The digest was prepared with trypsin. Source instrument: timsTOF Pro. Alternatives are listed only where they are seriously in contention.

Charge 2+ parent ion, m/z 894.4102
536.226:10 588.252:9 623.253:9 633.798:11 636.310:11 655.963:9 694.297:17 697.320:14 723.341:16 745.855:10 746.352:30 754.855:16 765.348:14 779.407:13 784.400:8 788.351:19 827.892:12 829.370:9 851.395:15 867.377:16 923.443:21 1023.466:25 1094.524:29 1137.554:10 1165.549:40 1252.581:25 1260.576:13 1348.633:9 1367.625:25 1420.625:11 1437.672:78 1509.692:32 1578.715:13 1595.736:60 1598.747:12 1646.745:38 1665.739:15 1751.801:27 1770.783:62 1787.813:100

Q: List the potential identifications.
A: SRAYSASQATAASNAASSS - 99%

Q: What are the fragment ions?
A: 536.23 = y(6) | 623.25 = y(7) | 694.30 = y(8) | 765.35 = y(9) | 636.31 = b(6) | 723.34 = b(7) | 851.40 = b(8) | 1023.47 = b(10) | 1094.52 = b(11) | 1165.55 = b(12) | 1252.58 = b(13) | 1437.67 = b(15) | 754.86 = b(16) 2+ | 1595.74 = b(17) | 1348.63 = b(14)-H2O | 1420.63 = b(15)-NH3 | 745.86 = b(16)-H2O 2+ | 746.35 = b(16)-NH3 2+ | 1578.72 = b(17)-NH3 | 1665.74 = b(18)-NH3 | 1137.55 = a(12) | 1787.81 = prec

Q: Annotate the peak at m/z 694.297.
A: The ion observed at m/z 694.297 is y(8). It represents the last 8 residues (ASNAASSS), charge 1+.

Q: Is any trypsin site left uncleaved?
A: Missed cleavages: 1; C-terminal to R2.